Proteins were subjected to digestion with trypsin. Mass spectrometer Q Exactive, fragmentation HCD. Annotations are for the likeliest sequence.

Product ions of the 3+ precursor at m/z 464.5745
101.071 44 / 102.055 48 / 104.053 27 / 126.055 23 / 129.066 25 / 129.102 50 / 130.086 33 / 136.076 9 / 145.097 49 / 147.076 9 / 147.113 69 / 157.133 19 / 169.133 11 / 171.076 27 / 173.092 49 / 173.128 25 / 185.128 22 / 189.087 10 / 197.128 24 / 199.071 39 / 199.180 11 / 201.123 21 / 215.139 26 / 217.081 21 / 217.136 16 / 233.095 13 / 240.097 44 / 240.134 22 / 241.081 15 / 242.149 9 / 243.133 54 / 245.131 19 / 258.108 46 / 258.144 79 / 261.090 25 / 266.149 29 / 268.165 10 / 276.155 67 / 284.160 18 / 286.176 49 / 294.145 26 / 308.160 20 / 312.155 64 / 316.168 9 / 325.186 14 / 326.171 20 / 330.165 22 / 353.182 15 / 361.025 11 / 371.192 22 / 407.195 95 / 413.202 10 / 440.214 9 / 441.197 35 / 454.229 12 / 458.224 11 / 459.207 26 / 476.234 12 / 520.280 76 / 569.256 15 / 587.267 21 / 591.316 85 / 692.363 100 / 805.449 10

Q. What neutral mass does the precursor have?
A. The calculation (m/z − 1.00728) × 3 returns 1390.702 Da.

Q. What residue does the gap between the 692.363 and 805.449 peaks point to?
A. The distance between the peaks is 113.086, which fits the residue mass of leucine or isoleucine (L/I), 113.084.

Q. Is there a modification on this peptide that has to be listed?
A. Negative.

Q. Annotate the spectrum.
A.
m/z 147.113: y1
m/z 276.155: y2
m/z 407.195: y3
m/z 520.280: y4
m/z 591.316: y5
m/z 692.363: y6
m/z 805.449: y7
m/z 217.081: b2
m/z 330.165: b3
m/z 459.207: b4
m/z 587.267: b5
m/z 129.102: y1-H2O
m/z 130.086: y1-NH3
m/z 258.144: y2-H2O
m/z 199.071: b2-H2O
m/z 312.155: b3-H2O
m/z 441.197: b4-H2O
m/z 569.256: b5-H2O
m/z 102.055: a1
m/z 189.087: a2
m/z 145.097: internal TA-CO
m/z 157.133: internal AL-CO
m/z 173.092: internal TA
m/z 173.128: internal SL-CO
m/z 185.128: internal AL
m/z 197.128: internal IT-H2O
m/z 201.123: internal SL
m/z 215.139: internal IT
m/z 217.136: internal LM-CO
m/z 233.095: internal ME-CO
m/z 240.097: internal EQ-H2O
m/z 242.149: internal QI
m/z 243.133: internal LE
m/z 245.131: internal LM
m/z 258.108: internal EQ
m/z 261.090: internal ME
m/z 268.165: internal ITA-H2O
m/z 286.176: internal ITA
m/z 316.168: internal ALM
m/z 353.182: internal LEQ-H2O
m/z 371.192: internal LEQ
m/z 458.224: internal SLEQ
m/z 101.071: immonium Q
m/z 104.053: immonium M

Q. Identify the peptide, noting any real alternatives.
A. ESLEQITALMEK, 99%

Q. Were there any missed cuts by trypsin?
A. None were missed.

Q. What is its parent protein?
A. 5,10-methenyltetrahydromethanopterin hydrogenase (hmd, O27211, Methanothermobacter thermautotrophicus), residues 290 to 301.

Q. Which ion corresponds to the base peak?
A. That's y6 at m/z 692.363, in other words the last 6 residues (TALMEK), charge 1+.

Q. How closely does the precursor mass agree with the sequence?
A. Calc. m/z 464.5744, error +0.2 ppm.